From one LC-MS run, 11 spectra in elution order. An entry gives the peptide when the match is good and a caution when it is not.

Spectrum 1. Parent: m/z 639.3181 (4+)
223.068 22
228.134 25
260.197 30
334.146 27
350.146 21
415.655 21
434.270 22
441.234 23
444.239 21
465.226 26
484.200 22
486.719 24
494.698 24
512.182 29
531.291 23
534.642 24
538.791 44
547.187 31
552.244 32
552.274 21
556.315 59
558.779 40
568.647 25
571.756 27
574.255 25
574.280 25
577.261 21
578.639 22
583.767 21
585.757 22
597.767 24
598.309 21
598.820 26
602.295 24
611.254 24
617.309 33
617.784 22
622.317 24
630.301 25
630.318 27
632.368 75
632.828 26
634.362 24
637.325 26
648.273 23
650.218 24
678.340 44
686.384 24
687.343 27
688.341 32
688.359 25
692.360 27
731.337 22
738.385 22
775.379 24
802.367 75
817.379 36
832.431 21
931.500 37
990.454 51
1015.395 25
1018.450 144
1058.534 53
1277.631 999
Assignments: no ion series assigned
Peptide matches: unidentified

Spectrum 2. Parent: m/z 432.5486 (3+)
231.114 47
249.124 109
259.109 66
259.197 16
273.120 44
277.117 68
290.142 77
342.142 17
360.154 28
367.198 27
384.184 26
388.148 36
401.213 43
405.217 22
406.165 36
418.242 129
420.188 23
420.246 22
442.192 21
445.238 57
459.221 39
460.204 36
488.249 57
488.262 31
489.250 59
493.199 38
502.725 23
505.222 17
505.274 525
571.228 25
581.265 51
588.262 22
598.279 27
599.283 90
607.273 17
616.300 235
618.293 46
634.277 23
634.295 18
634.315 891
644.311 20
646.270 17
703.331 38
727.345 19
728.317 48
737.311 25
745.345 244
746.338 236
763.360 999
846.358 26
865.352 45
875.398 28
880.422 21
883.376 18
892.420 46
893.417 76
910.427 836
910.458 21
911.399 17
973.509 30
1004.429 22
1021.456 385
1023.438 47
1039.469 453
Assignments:
249.124: internal-EF-CO
259.109: internal-EF-H2O
273.120: y2-NH3+
277.117: internal-EF
290.142: y2+
367.198: b4-H2O+
401.213: y3-NH3+
418.242: y3+
460.204: internal-ESKD
488.249: y4-NH3+
505.274: y4+
598.279: y10++
616.300: y5-H2O+
634.315: y5+
745.345: y6-H2O+
746.338: y6-NH3+
763.360: y6+
892.420: y7-H2O+
893.417: y7-H2O+ isotope
910.427: y7+
1021.456: y8-H2O+
1039.469: y8+
Peptide matches:
1) VGVEFEESKDR via the M+1 peak, 99%
Matched intensity: 81%; Residues the ladder does not order: G2-V3, D10-R11

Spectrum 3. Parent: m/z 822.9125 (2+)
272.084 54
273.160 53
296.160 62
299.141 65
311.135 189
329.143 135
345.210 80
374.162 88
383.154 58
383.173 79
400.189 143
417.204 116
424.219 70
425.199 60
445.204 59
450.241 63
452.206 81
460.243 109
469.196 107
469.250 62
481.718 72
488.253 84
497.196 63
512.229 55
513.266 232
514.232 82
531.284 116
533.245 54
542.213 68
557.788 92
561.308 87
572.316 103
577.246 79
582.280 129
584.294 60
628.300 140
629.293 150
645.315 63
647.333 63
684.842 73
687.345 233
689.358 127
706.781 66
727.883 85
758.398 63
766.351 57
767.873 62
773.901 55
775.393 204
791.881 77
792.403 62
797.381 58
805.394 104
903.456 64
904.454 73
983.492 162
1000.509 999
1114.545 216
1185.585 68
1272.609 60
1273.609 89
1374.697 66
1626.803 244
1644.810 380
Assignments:
460.243: b5+
513.266: b6-H2O+
531.284: b6+
557.788: y10++
584.294: y11-H2O++
628.300: b7-NH3+
645.315: b7+
687.345: y13++
775.393: y7+
903.456: y8+
904.454: y8+ isotope
983.492: y9-NH3+
1000.509: y9+
1114.545: y10+
1185.585: y11+
1272.609: y12+
1273.609: y12+ isotope
Peptide matches:
1) ISATSANPQSQGENLK, 90%
Matched intensity: 41%; Residues the ladder does not order: I1-A3, S10-K16

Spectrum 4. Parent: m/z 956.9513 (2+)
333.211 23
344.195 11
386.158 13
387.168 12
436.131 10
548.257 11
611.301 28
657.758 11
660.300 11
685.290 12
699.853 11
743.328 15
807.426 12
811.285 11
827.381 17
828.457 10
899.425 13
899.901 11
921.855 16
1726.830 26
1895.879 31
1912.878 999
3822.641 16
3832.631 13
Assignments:
333.211: y3+
611.301: y5+
699.853: y12++
827.381: y7+
899.425: y16++
1726.830: y15+
1912.878: prec+
Peptide matches:
1) DAQAEQSKVESEYN[Deamidated]SVK, 85%
Matched intensity: 83%; Residues the ladder does not order: Q3-E5, Q6-E10, S11-E12, Y13-N14, S15-K17

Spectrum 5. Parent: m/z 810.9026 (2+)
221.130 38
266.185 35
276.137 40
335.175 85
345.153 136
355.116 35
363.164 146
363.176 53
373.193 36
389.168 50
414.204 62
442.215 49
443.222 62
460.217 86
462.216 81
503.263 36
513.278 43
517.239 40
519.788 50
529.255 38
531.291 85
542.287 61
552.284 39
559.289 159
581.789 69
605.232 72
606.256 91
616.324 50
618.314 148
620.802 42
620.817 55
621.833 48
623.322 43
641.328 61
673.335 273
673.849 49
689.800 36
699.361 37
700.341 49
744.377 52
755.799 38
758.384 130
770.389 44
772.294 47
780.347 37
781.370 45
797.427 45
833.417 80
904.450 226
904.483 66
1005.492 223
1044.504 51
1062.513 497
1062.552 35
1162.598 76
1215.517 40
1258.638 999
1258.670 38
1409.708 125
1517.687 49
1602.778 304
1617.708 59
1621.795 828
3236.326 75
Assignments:
276.137: b3+
345.153: b4-H2O+
363.164: b4+
442.215: b5-H2O+
460.217: b5+
462.216: y5+
531.291: a6+
559.289: b6+
618.314: y6+
620.817: y13-H2O++
673.335: y14++
700.341: y15-NH3++
758.384: b16++
770.389: b9-H2O+
833.417: y8+
904.450: y9+
1005.492: y10+
1044.504: y11-H2O+
1062.513: y11+
1258.638: y13+
Peptide matches:
1) FGASPVGTAQSRPTASS, 99%
Matched intensity: 52%; Residues the ladder does not order: F1-A3, Q10-S11, P13-S16

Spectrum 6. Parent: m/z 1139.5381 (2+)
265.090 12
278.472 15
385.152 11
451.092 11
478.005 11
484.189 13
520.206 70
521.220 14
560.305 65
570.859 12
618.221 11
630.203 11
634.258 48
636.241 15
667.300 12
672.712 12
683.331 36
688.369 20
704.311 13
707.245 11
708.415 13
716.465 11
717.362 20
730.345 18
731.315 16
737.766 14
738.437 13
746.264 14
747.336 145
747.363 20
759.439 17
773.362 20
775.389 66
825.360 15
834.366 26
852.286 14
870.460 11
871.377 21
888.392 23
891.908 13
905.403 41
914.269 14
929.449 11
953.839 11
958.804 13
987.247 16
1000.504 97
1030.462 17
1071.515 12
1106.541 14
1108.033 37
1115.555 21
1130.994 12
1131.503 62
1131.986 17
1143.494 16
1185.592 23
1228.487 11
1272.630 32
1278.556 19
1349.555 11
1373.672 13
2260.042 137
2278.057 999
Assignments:
520.206: b5+
560.305: y5+
634.258: b6+
688.369: y6+
747.336: b7+
775.389: y7+
834.366: b8+
888.392: b9-NH3+
905.403: b9+
1000.504: y9+
1185.592: y11+
1272.630: y12+
1278.556: b13+
1373.672: y13+
2278.057: prec+
Peptide matches:
1) M[Oxidation]ATEANISATSANPQSQGENLK, 99%
Matched intensity: 65%; Residues the ladder does not order: M1-A5, A12-N13, P14-Q15, G18-K22

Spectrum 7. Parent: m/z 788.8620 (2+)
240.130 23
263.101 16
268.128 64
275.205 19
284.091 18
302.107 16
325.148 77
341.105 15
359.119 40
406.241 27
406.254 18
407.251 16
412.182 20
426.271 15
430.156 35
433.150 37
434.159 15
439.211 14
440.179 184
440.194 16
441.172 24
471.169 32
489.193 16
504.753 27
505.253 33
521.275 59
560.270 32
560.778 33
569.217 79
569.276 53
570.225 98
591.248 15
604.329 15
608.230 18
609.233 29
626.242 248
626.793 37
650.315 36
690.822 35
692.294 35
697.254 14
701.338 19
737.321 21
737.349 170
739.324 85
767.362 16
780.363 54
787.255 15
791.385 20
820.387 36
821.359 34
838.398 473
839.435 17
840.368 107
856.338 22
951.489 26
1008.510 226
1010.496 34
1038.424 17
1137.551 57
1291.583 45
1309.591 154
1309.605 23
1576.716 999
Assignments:
240.130: a3+
268.128: b3+
275.205: y2+
325.148: b4+
359.119: internal-GDEG
406.254: y3+
412.182: a5+
440.179: b5+
504.753: y9++
505.253: y9++ isotope
521.275: y4+
560.270: y10-H2O++
569.217: b6+
569.276: y10++
608.230: b7-H2O+
626.242: b7+
626.793: y11++
650.315: y5+
690.822: y13++
737.349: y6+
739.324: b8+
780.363: prec-NH3++
820.387: y7-H2O+
821.359: y7-NH3+
838.398: y7+
840.368: b9+
951.489: y8+
1008.510: y9+
1038.424: b11-H2O+
1137.551: y10+
1291.583: y12-H2O+
1309.591: y12+
1576.716: prec+
Peptide matches:
1) VN[Ammonia-loss]AGDEGITSEDMKK, 75%

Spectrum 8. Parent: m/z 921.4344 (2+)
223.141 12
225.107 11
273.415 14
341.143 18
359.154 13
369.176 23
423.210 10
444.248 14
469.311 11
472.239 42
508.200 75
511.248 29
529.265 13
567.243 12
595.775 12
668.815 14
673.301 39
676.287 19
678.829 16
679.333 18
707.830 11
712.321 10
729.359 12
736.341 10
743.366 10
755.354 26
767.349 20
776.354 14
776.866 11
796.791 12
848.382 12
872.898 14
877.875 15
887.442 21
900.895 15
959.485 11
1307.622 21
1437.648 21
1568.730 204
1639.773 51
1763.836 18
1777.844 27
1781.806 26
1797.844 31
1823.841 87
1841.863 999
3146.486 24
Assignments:
341.143: b4-H2O+
359.154: b4+
423.210: y3+
444.248: a5+
472.239: b5+
511.248: b6-H2O+
529.265: b6+
673.301: y5+
755.354: b8+
776.866: y14-H2O++
872.898: y16++
887.442: y7+
1639.773: y15-H2O+
1841.863: prec+
Peptide matches:
1) PSSSIGPEEATLSYM[Oxidation]TR, 90%
Matched intensity: 61%; Residues the ladder does not order: P7-E8, E9-A10, T11-L12, S13-Y14, M15-R17

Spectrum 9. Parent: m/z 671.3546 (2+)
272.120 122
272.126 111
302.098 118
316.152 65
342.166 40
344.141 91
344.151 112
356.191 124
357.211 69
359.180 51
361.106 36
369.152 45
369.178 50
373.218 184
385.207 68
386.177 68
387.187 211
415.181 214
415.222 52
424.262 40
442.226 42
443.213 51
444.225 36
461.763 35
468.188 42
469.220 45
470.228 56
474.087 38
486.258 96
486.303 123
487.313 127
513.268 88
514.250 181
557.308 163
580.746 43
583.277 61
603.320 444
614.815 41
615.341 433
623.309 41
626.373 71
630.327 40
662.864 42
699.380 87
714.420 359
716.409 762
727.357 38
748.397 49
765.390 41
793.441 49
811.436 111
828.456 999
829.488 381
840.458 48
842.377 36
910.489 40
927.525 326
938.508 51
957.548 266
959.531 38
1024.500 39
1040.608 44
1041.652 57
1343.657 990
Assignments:
302.098: b3+
356.191: y3-NH3+
373.218: y3+
387.187: a4+
415.181: b4+
442.226: internal-DLVN
443.213: internal-N[Deamidated]DLV
486.258: a5+
486.303: y4+
514.250: b5+
615.341: y5+
714.420: y6+
727.357: b7+
811.436: y7-NH3+
828.456: y7+
910.489: y8-NH3+
927.525: y8+
1040.608: y9+
Peptide matches:
1) AN[Deamidated]DLVNVELPTR, 98%
Matched intensity: 41%; Residues the ladder does not order: A1-D3, P10-R12

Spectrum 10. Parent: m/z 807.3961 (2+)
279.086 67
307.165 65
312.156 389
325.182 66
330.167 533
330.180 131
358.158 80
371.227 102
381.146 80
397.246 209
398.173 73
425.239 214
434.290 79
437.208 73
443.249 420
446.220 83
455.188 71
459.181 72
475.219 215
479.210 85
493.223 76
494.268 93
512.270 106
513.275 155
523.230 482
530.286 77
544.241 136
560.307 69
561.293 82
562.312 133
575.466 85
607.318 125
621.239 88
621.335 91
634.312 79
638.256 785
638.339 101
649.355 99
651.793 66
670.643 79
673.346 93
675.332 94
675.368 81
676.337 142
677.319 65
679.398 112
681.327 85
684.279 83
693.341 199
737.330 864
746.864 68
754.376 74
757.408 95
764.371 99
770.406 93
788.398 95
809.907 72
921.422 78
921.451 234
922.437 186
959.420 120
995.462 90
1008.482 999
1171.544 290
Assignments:
312.156: b3-H2O+
330.167: b3+
371.227: internal-SIAV
425.239: b4-H2O+
443.249: b4+
523.230: y4+
621.239: y5-NH3+
634.312: y11-NH3++
638.256: y5+
675.332: b6-H2O+
693.341: b6+
737.330: y6+
921.451: y8+
1008.482: y9+
1171.544: y10+
Peptide matches:
1) DLTLYSIAVN[Deamidated]STC[Carbamidomethyl]R, 99%
Matched intensity: 55%; Residues the ladder does not order: D1-T3, I7-A8, S11-R14

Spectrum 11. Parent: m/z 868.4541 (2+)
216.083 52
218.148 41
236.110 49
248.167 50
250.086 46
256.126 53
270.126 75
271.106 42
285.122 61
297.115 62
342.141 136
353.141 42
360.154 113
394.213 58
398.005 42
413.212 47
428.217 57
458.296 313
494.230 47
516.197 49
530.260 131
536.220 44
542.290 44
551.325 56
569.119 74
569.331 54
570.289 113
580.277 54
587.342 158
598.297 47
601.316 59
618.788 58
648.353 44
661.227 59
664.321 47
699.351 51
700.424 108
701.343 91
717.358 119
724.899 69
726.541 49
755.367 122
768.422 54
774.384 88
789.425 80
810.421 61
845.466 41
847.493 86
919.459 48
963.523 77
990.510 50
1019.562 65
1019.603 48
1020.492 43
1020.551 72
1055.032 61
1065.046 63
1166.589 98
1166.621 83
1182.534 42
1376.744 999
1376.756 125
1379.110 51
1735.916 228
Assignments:
271.106: b4-H2O+
342.141: b5-H2O+
360.154: b5+
458.296: y4+
530.260: internal-PLFGN[Deamidated]
569.331: y5-H2O+
570.289: b7+
587.342: y5+
699.351: b8-H2O+
700.424: y6+
717.358: b8+
774.384: b9+
847.493: y7+
1166.621: y10+
1376.744: y12+
Peptide matches:
1) GSGSAPLFGN[Deamidated]FLEPLTK, 98%
Matched intensity: 46%; Residues the ladder does not order: G1-A5, P6-L7, P14-K17

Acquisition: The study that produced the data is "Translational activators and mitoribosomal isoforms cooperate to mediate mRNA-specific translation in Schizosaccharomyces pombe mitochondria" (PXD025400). Sample: Schizosaccharomyces pombe 927. Sample details: material: mitochondria; extract: anti-cMyc immunoprecipitate. The protease used was trypsin. The instrument in this experiment was timsTOF Pro.